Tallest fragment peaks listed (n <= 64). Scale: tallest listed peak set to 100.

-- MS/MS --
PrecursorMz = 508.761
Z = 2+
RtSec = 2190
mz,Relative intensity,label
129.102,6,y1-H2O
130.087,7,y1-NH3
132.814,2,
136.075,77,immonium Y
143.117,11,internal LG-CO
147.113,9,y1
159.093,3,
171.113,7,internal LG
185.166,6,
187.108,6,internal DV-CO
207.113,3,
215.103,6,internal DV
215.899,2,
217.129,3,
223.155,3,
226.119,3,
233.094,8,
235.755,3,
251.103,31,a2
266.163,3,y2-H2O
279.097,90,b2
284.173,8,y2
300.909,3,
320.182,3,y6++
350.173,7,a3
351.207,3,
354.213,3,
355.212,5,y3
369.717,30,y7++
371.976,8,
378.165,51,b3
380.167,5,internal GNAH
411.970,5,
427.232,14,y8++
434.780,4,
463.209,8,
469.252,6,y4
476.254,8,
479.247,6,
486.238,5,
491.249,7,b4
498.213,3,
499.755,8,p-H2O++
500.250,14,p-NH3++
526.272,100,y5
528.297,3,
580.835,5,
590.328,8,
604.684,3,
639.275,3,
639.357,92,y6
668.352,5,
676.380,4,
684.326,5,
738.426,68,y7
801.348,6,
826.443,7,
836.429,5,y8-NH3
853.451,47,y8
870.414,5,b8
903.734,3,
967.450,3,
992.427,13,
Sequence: YDVLGNAHK (99%)
Mods: none
Formula: C45H69N13O14
Calculated mass: 1015.5087 Da
Intensity explained: 82%
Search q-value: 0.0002
Source protein: Pre-mRNA-processing protein 45 (prp45, Q09882)
Protein positions: 509-517
Taxon: Schizosaccharomyces pombe
Precursor neutral mass: 1015.507 Da

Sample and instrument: The biological source of the sample is Schizosaccharomyces pombe. The proteins underwent trypsin digestion. Fragmentation: HCD; instrument: LTQ Orbitrap Elite.